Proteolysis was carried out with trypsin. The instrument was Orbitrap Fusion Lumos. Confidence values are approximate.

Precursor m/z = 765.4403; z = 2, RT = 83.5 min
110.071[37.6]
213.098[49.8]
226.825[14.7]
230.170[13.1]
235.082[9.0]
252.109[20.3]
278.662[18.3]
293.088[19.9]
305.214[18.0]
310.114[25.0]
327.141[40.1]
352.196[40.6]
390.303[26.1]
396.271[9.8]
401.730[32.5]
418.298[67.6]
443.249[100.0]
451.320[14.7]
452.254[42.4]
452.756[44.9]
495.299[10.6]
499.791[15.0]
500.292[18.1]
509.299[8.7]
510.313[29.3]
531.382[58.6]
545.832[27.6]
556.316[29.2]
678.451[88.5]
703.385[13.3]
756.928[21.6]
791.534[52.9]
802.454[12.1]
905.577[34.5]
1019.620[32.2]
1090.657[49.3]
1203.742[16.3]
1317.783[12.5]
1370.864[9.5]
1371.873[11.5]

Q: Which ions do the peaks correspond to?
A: imm(H) at 110.071; y2+ at 213.098; int(NH) at 252.109; whole tag at 305.214; y3-NH3+ at 310.114; y3+ at 327.141; a1+ at 390.303; b1+ at 418.298; b2+ at 531.382; b3+ at 678.451; precursor-NH3++ at 756.928; b4+ at 791.534; b5+ at 905.577; b6+ at 1019.620; b7+ at 1090.657; b8+ at 1203.742; b9+ at 1317.783

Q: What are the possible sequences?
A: (+304.21)-ILFLNNAINHG
Chance of being right: 99%

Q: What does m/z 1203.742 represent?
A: mz=1203.742; ion=b8+; description=the first 8 residues (ILFLNNAI), charge 1+

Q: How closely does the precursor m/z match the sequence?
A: With a calculated m/z of 765.4416, the error comes to -1.7 ppm.